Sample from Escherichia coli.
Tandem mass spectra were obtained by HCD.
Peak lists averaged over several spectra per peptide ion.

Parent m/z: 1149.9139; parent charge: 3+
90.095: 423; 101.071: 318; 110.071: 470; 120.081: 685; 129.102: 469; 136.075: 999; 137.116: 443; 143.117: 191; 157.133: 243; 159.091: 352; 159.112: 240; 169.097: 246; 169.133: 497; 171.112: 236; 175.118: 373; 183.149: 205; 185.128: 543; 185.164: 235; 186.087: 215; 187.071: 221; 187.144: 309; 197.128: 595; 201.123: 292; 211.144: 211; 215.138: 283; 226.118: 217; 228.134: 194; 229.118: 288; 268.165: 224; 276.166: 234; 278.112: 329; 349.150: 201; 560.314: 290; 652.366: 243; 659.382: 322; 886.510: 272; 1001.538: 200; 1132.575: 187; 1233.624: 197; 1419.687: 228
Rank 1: ALIEDSVSRVDTGSVLVESAGETMN[Deamidated]NIVNAVTR
Confidence: probable, 85%
Modifications: deamidation on N25 | Formula: C143H243N41O55S | Monoisotopic mass: 3446.7199 Da | Bonds covered: 10 of 32 | Protein match: Methyl-accepting chemotaxis protein II (tar, P07017) | Protein positions: 417-449 | Protein's organism: Escherichia coli
Peak labels:
- 157.133: a2
- 175.118: y1
- 185.128: b2
- 276.166: y2
- 560.314: y5
- 659.382: y6
- 886.510: y8
- 1001.538: y9
- 1132.575: y10
- 1233.624: y11
- 1419.687: y13